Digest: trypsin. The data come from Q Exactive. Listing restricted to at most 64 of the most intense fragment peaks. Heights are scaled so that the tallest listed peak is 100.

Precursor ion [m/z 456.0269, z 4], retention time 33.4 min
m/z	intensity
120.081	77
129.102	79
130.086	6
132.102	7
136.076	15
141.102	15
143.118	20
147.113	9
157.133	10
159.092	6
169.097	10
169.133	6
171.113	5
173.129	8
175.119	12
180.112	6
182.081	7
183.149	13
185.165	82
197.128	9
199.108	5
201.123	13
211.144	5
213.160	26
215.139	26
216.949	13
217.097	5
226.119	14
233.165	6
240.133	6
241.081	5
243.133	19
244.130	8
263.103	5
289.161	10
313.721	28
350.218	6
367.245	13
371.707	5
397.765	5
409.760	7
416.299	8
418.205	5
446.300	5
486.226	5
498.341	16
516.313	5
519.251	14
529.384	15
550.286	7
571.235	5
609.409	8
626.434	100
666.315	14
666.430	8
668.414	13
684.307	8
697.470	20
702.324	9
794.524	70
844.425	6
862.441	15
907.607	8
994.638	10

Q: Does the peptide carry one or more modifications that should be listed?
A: Nope.

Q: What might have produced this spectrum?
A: IVLEEDKSLPAPIRIK, firm, 99%

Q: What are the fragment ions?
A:
147.113	y1+
416.299	y3+
529.384	y4+
626.434	y5+
313.721	y5++
697.470	y6+
233.165	y6+++
794.524	y7+
397.765	y7++
907.607	y8+
994.638	y9+
213.160	b2+
129.102	y1-H2O+
130.086	y1-NH3+
609.409	y5-NH3+
185.165	a2+
367.245	internal-PIR

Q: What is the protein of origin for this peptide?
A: asparagine--tRNA ligase (AA0117_g4834, A0A177DCI2, Alternaria alternata), residues 114 to 129.